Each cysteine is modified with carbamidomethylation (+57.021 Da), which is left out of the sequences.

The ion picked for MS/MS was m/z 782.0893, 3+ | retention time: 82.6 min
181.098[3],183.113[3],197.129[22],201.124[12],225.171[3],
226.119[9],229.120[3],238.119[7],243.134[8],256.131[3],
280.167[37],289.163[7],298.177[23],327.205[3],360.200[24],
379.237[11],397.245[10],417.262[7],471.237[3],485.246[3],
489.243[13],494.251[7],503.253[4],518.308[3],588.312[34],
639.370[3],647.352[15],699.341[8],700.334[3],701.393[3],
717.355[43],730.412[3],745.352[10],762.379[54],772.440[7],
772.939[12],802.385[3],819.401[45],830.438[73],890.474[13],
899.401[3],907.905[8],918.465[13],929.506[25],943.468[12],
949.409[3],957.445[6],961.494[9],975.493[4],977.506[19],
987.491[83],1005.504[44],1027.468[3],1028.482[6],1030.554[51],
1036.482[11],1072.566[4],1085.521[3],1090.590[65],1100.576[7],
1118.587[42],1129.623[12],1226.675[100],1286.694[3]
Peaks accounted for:
289.163,y2
360.200,y3
489.243,y4
588.312,y5
717.355,y6
830.438,y7
929.506,y8
1030.554,y9
1129.623,y10
1226.675,y11
417.262,b3
518.308,b4
647.352,b5
762.379,b6
819.401,b7
918.465,b8
1005.504,b9
503.253,b9++
1118.587,b10
699.341,y6-H2O
700.334,y6-NH3
745.352,b6-NH3
987.491,b9-H2O
494.251,b9-H2O++
1100.576,b10-H2O
890.474,a8
977.506,a9
1090.590,a10
183.113,int(SI-H2O)
197.129,int(PV)
201.124,int(SI)
229.120,int(EV)
243.134,int(IE)
280.167,int(SIP-H2O)
298.177,int(SIP)
397.245,int(VSIP)
639.370,int(PVTVIE)
Interpretation: RIFTEDGVSIPVTVIEVEANR - 99%
Chemical formula: C103H170N28O34
Monoisotopic mass: 2343.2434 Da
Backbone bonds with an ion: 17 of 20
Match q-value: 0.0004
Specificity: one end was not made by the enzyme

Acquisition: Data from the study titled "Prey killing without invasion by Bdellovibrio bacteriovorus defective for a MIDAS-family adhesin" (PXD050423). Recorded for this sample: organism: Escherichia coli prey with Bdellovibrio bacteriovorus predator; strain: B. bacteriovorus HD100 Δbd0875 on E. coli S17-1; material: empty bdelloplasts enriched by Percoll gradient; genotype: predator deletion of bd0875 (MIDAS adhesin). Digestion of the proteins employed trypsin. Instrument and fragmentation method: Q Exactive, HCD.